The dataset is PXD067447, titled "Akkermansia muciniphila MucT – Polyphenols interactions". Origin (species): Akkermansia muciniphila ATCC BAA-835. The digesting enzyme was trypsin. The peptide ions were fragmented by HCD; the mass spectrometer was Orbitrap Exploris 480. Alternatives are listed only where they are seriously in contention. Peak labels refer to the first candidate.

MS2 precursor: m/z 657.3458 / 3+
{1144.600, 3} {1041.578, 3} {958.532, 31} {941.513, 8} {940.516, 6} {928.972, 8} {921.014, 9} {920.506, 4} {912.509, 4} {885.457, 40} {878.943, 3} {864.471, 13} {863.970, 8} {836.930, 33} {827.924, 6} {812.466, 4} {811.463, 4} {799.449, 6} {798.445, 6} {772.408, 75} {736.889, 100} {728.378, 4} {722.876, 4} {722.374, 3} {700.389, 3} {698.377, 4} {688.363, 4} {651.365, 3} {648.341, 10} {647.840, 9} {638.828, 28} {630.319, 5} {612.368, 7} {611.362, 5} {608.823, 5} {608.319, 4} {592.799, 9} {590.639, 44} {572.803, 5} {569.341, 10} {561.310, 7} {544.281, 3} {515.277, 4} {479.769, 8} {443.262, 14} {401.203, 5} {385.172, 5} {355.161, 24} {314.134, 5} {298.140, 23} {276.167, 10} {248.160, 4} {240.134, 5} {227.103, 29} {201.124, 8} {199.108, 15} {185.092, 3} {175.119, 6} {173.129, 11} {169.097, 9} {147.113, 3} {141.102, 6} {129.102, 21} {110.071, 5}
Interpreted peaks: 175.12: y1 +R, 276.17: y2 +T, 561.31: y4 +RE, 638.83: y10^2, 688.36: y11^2 +V, 736.89: y12^2 +P, 772.41: y13^2 +A, 836.93: y14^2 +E, 885.46: y15^2 +P, 590.64: y15^3, 928.97: y16^2 +S, 201.12: b2 +IS, 544.28: y4-17, 630.32: y10-17^2, 728.38: y12-17^2, 827.92: y14-18^2, 173.13: a2, 141.10: internal AP-28, 169.10: internal AP, 185.09: internal SP, 199.11: internal PE-28, 227.10: internal PE, 298.14: internal PEA, 314.13: internal SPE, 385.17: internal SPEA
Candidates, best first:
1. ISPEAPVPIMKMDRETR, 0.99
Calculated mass: 1969.0125 Da
Mass error: +1.6 ppm
Bond coverage: 10 of 16
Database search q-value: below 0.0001
Species: Akkermansia muciniphila
Measured neutral mass: 1969.016 Da
Residues whose order the peaks leave open: P8-D13, R14-E15